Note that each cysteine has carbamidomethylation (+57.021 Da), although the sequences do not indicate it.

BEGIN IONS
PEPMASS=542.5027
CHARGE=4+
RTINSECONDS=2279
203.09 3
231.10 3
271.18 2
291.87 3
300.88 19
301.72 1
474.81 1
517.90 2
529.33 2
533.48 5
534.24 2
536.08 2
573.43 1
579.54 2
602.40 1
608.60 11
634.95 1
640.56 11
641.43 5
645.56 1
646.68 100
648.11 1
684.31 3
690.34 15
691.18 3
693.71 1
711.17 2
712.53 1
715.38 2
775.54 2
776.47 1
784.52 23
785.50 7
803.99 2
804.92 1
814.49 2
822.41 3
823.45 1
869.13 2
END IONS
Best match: VMNSEGEMTEKSEDPKIDK
Confidence in the match: almost certain, 99%
PTMs: none; Calculated mass: 2165.9821 Da; Error: -0.2 ppm; Intensity explained: 75%; Cleavages seen: 6 of 18; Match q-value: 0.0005; Observed mass: 2165.982 Da
Peak assignments: y17 3+ (646.68) | b14 2+ (784.52) | y5 2+ (300.88) | y18 3+ (690.34) | y17-H2O 3+ (640.56) | y16 3+ (608.60) | a2 (203.09) | b2 (231.10) | y14 2+ (803.99) | y15 3+ (579.54)

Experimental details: The sample originates from Magallana gigas. The digest was prepared with trypsin. Ion dissociation was performed by CID. Fragments were measured at unit resolution, so match them within 0.5 m/z.